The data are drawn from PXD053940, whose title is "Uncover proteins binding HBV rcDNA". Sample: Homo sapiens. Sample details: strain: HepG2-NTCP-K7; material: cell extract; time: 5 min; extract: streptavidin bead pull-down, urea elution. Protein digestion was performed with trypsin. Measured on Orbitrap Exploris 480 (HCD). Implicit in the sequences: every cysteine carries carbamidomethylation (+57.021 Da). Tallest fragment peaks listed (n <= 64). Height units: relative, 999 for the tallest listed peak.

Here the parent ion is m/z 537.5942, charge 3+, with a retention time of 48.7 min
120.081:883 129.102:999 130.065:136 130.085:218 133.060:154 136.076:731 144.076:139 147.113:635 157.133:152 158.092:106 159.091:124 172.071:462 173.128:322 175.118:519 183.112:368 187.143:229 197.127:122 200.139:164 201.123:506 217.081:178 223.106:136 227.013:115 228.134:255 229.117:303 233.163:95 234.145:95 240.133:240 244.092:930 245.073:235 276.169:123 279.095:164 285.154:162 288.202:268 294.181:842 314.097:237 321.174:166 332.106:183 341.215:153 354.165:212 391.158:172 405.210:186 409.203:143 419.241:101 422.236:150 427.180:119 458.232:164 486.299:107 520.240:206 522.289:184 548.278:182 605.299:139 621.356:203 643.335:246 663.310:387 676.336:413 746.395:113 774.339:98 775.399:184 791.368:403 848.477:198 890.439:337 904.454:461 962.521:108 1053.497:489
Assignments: 147.113 y1 +K | 234.145 y2 +S | 321.174 y3 +S | 458.232 y4 +H | 605.299 y5 +F | 676.336 y6 +A | 775.399 y7 +V | 890.439 y8 +D | 1053.497 y9 +Y | 229.117 b2 +LD | 129.102 y1-H2O | 130.085 y1-NH3 | 427.180 b4-H2O | 201.123 a2 | 314.097 internal-DES-H2O | 332.106 internal-DES | 120.081 F immonium | 136.076 Y immonium
Best hit: LDESIYDVAFHSSK
P(correct): 99%
Formula: C72H107N17O25
Calculated mass: 1609.7624 Da
Precursor mass error: -1.0 ppm
Intensity explained: 39%
Backbone bonds with an ion: 10 of 13
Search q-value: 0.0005
Protein: Striatin-3 (STRN3, Q13033)
Protein's organism: Homo sapiens
Observed mass: 1609.761 Da
Order taken from the database: L1-D2, E3-I5
Further peaks fit a co-eluting peptide: LNNLVLFDK (2+), giving 228.134 b2 | 409.203 y3 | 522.289 y4 | 621.356 y5 | 848.477 y7 | 962.521 y8